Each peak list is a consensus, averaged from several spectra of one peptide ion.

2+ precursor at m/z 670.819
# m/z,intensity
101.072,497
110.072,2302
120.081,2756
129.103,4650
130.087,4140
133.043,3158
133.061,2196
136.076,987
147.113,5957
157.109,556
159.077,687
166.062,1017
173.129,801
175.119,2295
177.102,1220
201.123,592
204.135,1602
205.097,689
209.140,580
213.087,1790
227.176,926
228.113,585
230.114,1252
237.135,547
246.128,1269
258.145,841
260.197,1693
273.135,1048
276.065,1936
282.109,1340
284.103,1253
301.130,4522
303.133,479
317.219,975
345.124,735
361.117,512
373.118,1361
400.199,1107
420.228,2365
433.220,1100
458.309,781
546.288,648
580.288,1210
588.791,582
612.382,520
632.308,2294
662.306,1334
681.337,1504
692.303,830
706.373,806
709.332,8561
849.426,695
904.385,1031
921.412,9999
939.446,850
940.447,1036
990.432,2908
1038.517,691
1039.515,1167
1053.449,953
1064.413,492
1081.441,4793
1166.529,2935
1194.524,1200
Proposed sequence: RFEFEPDC[+57.0215]IK
Reliability: very strong
Not ruled out: none
Calculated monoisotopic mass: 1339.6231 Da | Bond coverage: 6 of 9 | From protein: UPF0260 protein YcgN (ycgN, P0A8L5) | Protein positions: 71-80 | Species: Escherichia coli | Order not fixed by the main ion series: R1-E3, P6-D7
Annotated peaks:
- b7, 921.412
- b5, 709.332
- y1, 147.113
- b8, 1081.441
- y1-H2O, 129.103
- y1-NH3, 130.087
- imm(C(cam)), 133.043
- y9-H2O, 1166.529
- imm(F), 120.081
- y3, 420.228
- y5, 632.308
- int(DC[+57.0215]), 276.065
- int(PD), 213.087
- y2, 260.197
- a5, 681.337
- int(PDC[+57.0215]), 373.118
- precursor-NH3 2+, 662.306
- b4, 580.288
- b9, 1194.524
- b3, 433.220
- b7-NH3, 904.385
- a8, 1053.449
- b5-NH3, 692.303
- b8-NH3, 1064.413

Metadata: Source species: Escherichia coli. For these spectra the fragmentation method was HCD.